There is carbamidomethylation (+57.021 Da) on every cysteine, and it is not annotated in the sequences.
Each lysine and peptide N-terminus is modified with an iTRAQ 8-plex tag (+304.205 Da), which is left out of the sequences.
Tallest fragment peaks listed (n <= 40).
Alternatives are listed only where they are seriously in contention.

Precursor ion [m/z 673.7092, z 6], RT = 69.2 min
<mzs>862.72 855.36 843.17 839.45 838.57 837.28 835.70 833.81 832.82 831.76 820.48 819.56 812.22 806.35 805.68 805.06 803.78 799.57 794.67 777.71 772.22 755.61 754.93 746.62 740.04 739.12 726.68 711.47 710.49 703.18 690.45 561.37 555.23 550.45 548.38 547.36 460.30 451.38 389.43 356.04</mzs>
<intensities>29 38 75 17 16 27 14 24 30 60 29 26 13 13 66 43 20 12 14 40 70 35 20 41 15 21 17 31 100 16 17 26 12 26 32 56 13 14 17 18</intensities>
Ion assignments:
| m/z | ion |
|---|---|
| 550.45 | y2 |
| 835.70 | y5 |
| 703.18 | y10(2+) |
| 746.62 | y11(2+) |
| 831.76 | y13(2+) |
| 547.36 | b2 |
| 710.49 | b3 |
| 855.36 | b11(2+) |
| 711.47 | b3 iso1 |
Peptide: EIYPYVIQELRPTLNELGISTPEELGLDKV, very likely
PTMs: only the fixed ones
Precursor error: -2.9 ppm
Intensity explained: 32%
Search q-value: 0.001
Neutral mass: 4036.212 Da
Residues the ladder does not order: E1-I2, P4-R11, P12-L17, G18-I19, T21-L25, G26-D28, K29-V30

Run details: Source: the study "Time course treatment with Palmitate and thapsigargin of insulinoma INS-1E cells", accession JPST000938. The specimen is from Rattus rattus. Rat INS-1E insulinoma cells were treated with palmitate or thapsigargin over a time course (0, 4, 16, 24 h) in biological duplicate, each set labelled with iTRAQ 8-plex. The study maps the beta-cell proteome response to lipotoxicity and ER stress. Experimental condition: material: INS-1E insulinoma cells; strain: INS-1E. Cleavage enzyme: trypsin. Run on LTQ Orbitrap Velos, fragmented with CID. The fragment scans are low resolution (about ±0.5 m/z).